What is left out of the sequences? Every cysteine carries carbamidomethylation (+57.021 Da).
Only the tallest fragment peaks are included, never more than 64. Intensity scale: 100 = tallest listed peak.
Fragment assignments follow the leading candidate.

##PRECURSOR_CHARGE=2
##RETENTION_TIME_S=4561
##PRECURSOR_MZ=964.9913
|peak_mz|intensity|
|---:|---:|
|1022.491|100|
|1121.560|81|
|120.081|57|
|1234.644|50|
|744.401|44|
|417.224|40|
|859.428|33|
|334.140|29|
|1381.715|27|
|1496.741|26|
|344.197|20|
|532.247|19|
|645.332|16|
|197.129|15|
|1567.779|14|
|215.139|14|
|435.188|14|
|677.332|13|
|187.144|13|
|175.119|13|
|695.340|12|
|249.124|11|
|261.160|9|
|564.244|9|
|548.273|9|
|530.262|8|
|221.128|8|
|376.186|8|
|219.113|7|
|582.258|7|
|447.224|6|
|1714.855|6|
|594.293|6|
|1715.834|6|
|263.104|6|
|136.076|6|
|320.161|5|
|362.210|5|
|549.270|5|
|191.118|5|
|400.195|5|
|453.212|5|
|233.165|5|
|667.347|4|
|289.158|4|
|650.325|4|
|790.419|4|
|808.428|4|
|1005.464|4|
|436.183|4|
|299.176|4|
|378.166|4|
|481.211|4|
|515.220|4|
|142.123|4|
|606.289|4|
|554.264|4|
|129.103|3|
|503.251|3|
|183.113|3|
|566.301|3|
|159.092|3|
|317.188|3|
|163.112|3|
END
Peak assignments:
y1 +R	175.12
y3 +QN	417.22
y4 +D	532.25
y5 +L	645.33
y6 +V	744.40
y7 +D	859.43
y8 +Y	1022.49
y9 +V	1121.56
y10 +L	1234.64
y11 +F	1381.72
y12 +D	1496.74
y13 +A	1567.78
y14 +F	1714.86
b2 +IT	215.14
b3 +F	362.21
b5 +AD	548.27
b6 +F	695.34
b7 +L	808.43
y3-NH3	400.20
y4-NH3	515.22
y8-NH3	1005.46
b2-H2O	197.13
b3-H2O	344.20
b5-H2O	530.26
b6-H2O	677.33
b7-H2O	790.42
a2	187.14
a6	667.35
internal FA-CO	191.12
internal FA	219.11
internal TF-CO	221.13
internal FL-CO	233.17
internal TF	249.12
internal FL	261.16
internal DF	263.10
internal TFA	320.16
internal FAD	334.14
internal DFL	376.19
internal VYD	378.17
internal TFAD	435.19
internal ADFL	447.22
internal FADF	481.21
imm(F)	120.08
imm(Y)	136.08
Ranked matches: {"ITFADFLVYDVLDQNR": "near certain"}
Monoisotopic mass: 1927.9680 Da | Explained intensity: 90% | Cleavages seen: 13 of 15 | Measured neutral mass: 1927.968 Da | Order not shown by the fragments: I1-T2, Q14-N15

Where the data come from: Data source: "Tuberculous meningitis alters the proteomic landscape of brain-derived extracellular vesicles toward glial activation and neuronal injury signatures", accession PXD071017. Organism: Oryctolagus cuniculus. Sample details: material: brain-derived extracellular vesicles. Protein digestion was performed with trypsin. MS used: Orbitrap Exploris 240.